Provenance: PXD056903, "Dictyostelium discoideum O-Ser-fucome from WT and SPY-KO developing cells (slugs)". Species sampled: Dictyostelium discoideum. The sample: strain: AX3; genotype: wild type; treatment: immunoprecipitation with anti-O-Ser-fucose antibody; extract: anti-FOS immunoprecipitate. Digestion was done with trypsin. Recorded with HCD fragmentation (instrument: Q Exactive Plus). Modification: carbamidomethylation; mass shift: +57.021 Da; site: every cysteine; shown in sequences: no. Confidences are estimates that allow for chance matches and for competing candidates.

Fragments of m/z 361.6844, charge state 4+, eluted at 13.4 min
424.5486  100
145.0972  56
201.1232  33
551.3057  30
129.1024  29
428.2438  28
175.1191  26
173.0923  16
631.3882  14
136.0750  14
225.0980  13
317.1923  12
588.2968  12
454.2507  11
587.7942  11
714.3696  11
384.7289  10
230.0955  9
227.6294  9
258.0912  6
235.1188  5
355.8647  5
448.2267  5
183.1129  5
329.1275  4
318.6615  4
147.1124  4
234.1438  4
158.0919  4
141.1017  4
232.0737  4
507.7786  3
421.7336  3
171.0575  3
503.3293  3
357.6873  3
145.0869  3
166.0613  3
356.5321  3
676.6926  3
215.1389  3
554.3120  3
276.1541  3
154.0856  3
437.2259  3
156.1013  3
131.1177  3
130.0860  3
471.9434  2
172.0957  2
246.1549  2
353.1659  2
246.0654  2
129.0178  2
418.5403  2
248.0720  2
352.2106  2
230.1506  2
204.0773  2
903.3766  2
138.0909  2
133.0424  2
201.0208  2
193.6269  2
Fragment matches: 133.0424 immonium C(cam) | 136.0750 immonium Y | 145.0972 a2 | 158.0919 y1-NH3 | 173.0923 b2 | 175.1191 y1 | 227.6294 y4 2+ | 230.0955 int PC-CO | 230.1506 int TK | 232.0737 int CA | 235.1188 int PH | 246.1549 y2 | 258.0912 int PC | 276.1541 y5 2+ | 317.1923 y3 | 318.6615 y11 4+ | 329.1275 int APC | 357.6873 y6 2+ | 421.7336 y7 2+ | 424.5486 y11 3+ | 437.2259 y4-NH3 | 448.2267 y12 3+ | 454.2507 y4 | 507.7786 y9 2+ | 551.3057 y5 | 587.7942 y10 2+ | 588.2968 y10 2+ iso1 | 714.3696 y6
Leading candidate: TAPCATKYPHAAR
Confidence: 99%
Mods: only the fixed ones | Molecular formula: C62H98N20O18S | Calculated mass: 1442.7089 Da | Matched intensity: 64% | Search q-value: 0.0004 | From protein: Elongation factor 1-beta (efa1B, Q9GRF8) | Protein's organism: Dictyostelium discoideum | Order not shown by the fragments: A5-T6